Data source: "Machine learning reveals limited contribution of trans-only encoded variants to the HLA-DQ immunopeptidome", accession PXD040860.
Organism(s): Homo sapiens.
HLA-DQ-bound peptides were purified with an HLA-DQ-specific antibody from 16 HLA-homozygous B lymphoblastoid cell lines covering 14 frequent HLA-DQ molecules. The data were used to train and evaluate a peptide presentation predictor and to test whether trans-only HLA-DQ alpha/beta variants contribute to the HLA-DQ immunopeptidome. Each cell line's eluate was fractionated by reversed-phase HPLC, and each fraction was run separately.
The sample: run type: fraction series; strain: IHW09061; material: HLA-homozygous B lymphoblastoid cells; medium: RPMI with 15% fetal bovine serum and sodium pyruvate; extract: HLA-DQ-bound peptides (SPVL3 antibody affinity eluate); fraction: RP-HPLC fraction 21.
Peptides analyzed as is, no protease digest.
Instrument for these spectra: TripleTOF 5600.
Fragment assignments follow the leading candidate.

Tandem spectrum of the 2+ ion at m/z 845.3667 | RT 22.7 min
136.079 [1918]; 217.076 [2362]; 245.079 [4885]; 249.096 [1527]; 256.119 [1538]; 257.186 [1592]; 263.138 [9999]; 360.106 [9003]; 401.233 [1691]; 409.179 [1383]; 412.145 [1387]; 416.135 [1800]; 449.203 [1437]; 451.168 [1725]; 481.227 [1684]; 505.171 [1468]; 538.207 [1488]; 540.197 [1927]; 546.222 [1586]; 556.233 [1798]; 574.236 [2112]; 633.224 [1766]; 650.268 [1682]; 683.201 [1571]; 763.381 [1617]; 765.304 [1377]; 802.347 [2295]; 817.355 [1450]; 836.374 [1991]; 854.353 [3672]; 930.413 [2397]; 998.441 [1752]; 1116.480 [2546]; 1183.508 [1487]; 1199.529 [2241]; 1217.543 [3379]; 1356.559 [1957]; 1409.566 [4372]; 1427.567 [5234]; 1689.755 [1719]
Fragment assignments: 263.138 (y2), 802.347 (y7), 930.413 (y8), 1116.480 (y9), 1217.543 (y10), 245.079 (b2), 360.106 (b3), 574.236 (b5), 1356.559 (b11), 1427.567 (b12), 1199.529 (y10-H2O), 556.233 (b5-H2O), 1409.566 (b12-H2O), 217.076 (a2), 836.374 (precursor-H2O 2+)
Best candidate: DEDLTWQDEHSAPF
Chance of being right: 99%
Molecular formula: C74H100N18O28 | Calculated mass: 1688.6954 Da | Error: +13.8 ppm | Share of listed intensity explained: 57% | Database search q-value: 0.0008 | Order not shown by the fragments: D1-E2, D8-S11, P13-F14